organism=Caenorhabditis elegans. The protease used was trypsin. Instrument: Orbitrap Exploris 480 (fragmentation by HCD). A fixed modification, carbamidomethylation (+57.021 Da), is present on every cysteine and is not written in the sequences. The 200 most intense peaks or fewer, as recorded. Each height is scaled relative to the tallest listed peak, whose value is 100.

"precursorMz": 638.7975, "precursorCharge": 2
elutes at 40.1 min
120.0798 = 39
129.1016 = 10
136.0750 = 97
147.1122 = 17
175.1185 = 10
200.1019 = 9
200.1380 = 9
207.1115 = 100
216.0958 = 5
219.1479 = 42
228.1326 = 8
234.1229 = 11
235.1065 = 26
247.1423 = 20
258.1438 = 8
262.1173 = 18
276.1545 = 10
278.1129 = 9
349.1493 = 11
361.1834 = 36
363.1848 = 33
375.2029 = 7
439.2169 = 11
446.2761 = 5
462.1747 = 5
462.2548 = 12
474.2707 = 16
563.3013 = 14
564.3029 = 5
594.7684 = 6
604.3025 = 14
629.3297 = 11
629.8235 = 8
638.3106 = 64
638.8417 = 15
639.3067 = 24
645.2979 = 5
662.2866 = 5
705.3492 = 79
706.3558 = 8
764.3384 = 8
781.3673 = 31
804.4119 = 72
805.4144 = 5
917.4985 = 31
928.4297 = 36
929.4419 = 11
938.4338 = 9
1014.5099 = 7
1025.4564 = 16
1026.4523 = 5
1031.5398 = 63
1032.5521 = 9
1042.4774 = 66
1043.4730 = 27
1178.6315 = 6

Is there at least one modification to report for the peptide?
Yes. Reportable: dioxidation on W5.

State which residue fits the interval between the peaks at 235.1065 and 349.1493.
Observed difference: 114.0428. Matching residue: asparagine (N). Residue mass: 114.0429.

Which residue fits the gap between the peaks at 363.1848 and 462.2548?
A residue mass of 99.0684, that of valine (V), matches the observed gap of 99.0700.

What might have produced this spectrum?
1. AYNFW[Dioxidation]TVSEK, 90%

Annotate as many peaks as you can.
120.0798 immonium F, 129.1016 y1-18, 136.0750 immonium Y, 147.1122 y1, 207.1115 a2, 234.1229 int NF-28, 235.1065 b2, 258.1438 y2-18, 262.1173 int NF, 276.1545 y2, 278.1129 int YN, 349.1493 b3, 363.1848 y3, 462.2548 y4, 563.3013 y5, 564.3029 y5 iso1, 764.3384 y6-17, 781.3673 y6, 928.4297 y7, 1025.4564 y8-17, 1026.4523 y8-17 iso1, 1042.4774 y8, 1043.4730 y8 iso1

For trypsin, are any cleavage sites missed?
It has none.

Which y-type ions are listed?
y1, y2, y3, y4, y5, y6, y7 and y8.

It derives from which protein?
Vitellogenin-3 (vit-3, Q9N4J2), residues 1233 to 1242 (shared; other genes: 2).